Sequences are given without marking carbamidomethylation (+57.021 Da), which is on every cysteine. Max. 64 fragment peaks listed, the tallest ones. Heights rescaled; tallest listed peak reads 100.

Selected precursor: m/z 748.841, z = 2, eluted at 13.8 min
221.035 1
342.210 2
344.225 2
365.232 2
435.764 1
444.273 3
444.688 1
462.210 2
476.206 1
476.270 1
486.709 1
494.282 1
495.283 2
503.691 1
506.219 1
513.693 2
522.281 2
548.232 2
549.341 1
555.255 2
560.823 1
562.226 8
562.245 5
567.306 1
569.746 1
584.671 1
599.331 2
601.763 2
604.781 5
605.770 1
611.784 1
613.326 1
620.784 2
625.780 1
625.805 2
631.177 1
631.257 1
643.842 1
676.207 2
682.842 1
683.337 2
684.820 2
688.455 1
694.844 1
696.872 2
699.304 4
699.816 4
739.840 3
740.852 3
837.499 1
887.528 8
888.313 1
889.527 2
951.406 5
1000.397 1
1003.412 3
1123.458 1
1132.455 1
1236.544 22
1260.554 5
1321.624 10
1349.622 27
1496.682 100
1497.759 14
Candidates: {"VHKECCHGDLLE": "99%"}
PTMs: only the fixed ones
Species: Bos taurus
Order taken from the database: G8-D9
Annotation: 365.23 -> b(3) | 476.21 -> b(7) 2+ | 476.27 -> b(4)-H2O | 494.28 -> b(4) | 562.23 -> b(9) 2+ | 683.34 -> y(6) | 699.30 -> y(11) 2+ | 739.84 -> precursor-H2O 2+ | 951.41 -> b(7) | 1003.41 -> y(8) | 1123.46 -> b(9) | 1132.46 -> y(9) | 1236.54 -> b(10) | 1260.55 -> y(10) | 1321.62 -> a(11) | 1349.62 -> b(11) | 1496.68 -> precursor

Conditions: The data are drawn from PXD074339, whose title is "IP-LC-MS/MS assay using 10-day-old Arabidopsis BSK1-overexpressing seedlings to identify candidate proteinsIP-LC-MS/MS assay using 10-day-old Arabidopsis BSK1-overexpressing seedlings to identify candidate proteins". The origin of the sample is Arabidopsis thaliana. Sample conditions: material: seedlings; time: 10 days; extract: anti-GFP immunoprecipitation. The protease here was trypsin. Which instrument and fragmentation? timsTOF Pro and CID.